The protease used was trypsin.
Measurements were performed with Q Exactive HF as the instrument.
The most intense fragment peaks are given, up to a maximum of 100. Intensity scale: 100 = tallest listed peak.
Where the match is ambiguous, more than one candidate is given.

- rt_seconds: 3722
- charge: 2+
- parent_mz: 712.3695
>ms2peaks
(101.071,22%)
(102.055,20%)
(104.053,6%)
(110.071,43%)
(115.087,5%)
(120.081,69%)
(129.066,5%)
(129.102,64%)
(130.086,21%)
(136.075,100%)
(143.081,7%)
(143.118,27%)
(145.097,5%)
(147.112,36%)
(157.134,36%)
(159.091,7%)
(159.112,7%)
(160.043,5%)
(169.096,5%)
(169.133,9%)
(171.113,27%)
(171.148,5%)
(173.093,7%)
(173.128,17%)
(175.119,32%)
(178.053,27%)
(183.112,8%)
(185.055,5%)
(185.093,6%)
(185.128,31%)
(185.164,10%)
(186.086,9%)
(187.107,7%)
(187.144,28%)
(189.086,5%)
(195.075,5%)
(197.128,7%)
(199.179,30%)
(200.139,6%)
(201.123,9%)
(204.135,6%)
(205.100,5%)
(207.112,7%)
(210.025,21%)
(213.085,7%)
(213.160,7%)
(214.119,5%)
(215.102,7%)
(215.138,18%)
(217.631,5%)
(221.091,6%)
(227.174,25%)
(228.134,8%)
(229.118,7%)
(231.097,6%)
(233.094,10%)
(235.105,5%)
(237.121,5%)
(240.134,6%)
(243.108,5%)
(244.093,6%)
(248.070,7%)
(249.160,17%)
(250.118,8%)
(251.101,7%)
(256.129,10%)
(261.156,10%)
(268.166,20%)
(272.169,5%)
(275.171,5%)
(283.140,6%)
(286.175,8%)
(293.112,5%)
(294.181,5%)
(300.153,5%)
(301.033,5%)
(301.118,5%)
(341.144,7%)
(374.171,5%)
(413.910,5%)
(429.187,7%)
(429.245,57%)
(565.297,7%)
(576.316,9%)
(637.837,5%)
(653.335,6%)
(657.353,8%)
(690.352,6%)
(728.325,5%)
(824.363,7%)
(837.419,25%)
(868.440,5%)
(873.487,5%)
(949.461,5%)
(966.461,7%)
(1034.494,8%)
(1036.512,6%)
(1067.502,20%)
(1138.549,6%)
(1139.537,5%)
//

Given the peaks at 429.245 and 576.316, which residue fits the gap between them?
The two peaks differ by 147.071; this matches phenylalanine (F), residue mass 147.068.

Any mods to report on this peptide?
No reportable modification.

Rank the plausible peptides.
ALTATEFNFPGQK
Conf.: very likely
Not ruled out: none in contention

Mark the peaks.
120.081 -> imm. F; 129.102 -> y1-H2O; 429.245 -> y4; 147.112 -> y1; 157.134 -> a2; 185.128 -> b2; 837.419 -> y7; 101.071 -> imm. Q; 130.086 -> y1-NH3; 102.055 -> imm. E; 268.166 -> b3-H2O; 1067.502 -> y9; 576.316 -> y5; 286.175 -> b3; 966.461 -> y8; 690.352 -> y6; 1138.549 -> y10; 283.140 -> int. PGQ; 275.171 -> y2

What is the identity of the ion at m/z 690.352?
m/z 690.352 is labelled y6, which refers to the last 6 residues (NFPGQK), charge 1+.

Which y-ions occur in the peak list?
y1, y2, y4, y5, y6, y7, y8, y9 and y10.

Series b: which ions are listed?
b2 and b3.

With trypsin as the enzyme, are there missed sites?
No, none.